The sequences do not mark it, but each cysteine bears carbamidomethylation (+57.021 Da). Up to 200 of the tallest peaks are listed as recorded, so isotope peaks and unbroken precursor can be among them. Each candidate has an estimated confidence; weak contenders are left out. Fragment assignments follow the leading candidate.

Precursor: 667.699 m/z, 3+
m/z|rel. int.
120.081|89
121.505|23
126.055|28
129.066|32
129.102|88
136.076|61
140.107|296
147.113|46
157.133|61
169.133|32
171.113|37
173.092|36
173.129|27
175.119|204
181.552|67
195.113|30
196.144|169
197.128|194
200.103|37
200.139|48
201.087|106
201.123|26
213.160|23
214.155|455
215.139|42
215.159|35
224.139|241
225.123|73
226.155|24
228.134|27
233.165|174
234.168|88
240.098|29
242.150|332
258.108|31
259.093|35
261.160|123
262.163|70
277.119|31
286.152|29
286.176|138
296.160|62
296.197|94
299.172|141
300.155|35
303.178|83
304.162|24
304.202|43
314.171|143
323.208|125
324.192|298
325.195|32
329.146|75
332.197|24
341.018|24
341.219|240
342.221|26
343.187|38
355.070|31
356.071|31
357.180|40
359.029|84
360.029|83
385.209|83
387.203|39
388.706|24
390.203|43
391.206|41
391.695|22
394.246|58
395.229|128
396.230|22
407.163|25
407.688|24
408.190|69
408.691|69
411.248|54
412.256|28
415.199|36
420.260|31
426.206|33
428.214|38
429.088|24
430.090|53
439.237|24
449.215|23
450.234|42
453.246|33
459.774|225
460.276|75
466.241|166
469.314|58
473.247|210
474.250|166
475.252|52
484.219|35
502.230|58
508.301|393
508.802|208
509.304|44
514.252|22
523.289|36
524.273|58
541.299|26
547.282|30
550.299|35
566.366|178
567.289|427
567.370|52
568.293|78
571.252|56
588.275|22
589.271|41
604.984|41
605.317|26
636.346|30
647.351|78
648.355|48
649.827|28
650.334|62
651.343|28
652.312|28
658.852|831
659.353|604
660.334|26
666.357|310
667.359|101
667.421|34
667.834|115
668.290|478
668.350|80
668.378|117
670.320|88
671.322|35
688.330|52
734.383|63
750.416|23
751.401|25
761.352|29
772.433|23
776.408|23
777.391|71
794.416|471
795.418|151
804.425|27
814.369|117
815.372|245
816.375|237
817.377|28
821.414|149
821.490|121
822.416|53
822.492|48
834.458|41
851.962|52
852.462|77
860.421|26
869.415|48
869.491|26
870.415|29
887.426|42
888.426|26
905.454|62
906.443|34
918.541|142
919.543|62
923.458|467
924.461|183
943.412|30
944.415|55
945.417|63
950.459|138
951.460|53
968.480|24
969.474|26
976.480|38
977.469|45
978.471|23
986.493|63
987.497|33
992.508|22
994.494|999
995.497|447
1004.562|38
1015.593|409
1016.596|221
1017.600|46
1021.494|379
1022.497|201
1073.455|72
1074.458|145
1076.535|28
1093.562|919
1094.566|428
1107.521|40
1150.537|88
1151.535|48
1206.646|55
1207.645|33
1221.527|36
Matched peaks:
y1	147.113
y4	469.314
y5	566.366
y8	821.490
y8 2+	411.248
y9	918.541
y9 2+	459.774
y10	1015.593
y10 2+	508.301
y17 2+	851.962
b2	299.172
b4	453.246
b5	550.299
b8	887.426
b9	986.493
y1-H2O	129.102
b7-H2O 2+	391.695
b8-H2O	869.415
b9-H2O	968.480
b9-NH3	969.474
imm. Y	136.076
y9 2+ iso1	460.276
y10 2+ iso1	508.802
y10 2+ iso2	509.304
y5 iso1	567.370
y8 iso1	822.492
y17 2+ iso1	852.462
b8-H2O iso1	870.415
b8 iso1	888.426
y9 iso1	919.543
b9 iso1	987.497
y10 iso1	1016.596
y10 iso2	1017.600
Call: NK(prop)PGPYSSVPPPSAPPPKK
ID confidence: 85%
Other contenders: n/a
Modified residues: propionylation on K2
Monoisotopic mass: 2000.0731 Da
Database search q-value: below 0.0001
Protein's organism: Homo sapiens

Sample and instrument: The study covers Escherichia coli and Homo sapiens. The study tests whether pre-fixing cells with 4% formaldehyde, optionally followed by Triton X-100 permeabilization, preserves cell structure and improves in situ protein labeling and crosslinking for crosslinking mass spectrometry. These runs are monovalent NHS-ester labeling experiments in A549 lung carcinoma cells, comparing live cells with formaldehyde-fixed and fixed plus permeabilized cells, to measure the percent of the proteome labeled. Digestion was done with trypsin. Note that the data were acquired on Orbitrap Eclipse with HCD fragmentation.